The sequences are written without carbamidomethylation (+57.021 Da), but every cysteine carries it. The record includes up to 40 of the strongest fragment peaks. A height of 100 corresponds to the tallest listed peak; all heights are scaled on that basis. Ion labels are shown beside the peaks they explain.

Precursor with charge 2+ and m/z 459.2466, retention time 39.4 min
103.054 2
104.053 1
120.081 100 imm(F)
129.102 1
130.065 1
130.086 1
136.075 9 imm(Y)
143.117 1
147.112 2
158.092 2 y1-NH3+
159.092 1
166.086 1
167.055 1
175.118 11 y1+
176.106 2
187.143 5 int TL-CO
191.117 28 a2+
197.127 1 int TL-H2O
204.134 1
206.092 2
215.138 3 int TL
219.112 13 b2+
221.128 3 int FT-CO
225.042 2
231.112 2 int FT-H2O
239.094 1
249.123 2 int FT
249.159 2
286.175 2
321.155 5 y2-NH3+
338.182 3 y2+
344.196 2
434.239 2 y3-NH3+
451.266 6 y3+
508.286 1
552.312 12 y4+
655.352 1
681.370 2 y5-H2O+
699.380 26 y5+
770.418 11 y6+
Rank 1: FAFTLYR (confident)
Mass error: -2.2 ppm | Share of listed intensity explained: 89% | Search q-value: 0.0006 | Protein: Alpha-1-antitrypsin homolog (LOC106608112, A0A1S3SAE4) | Protein positions: 66-72 | Protein's organism: Salmo salar | Cleavage: one end was not made by the enzyme | Residues the ladder does not order: none

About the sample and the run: The origin of the sample is Salmo salar. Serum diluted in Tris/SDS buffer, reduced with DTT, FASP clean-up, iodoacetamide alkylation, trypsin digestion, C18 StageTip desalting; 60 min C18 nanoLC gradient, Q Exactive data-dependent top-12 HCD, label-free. The sample: material: blood serum. enzyme=trypsin. For these measurements the instrument was Q Exactive and fragmentation was done by HCD.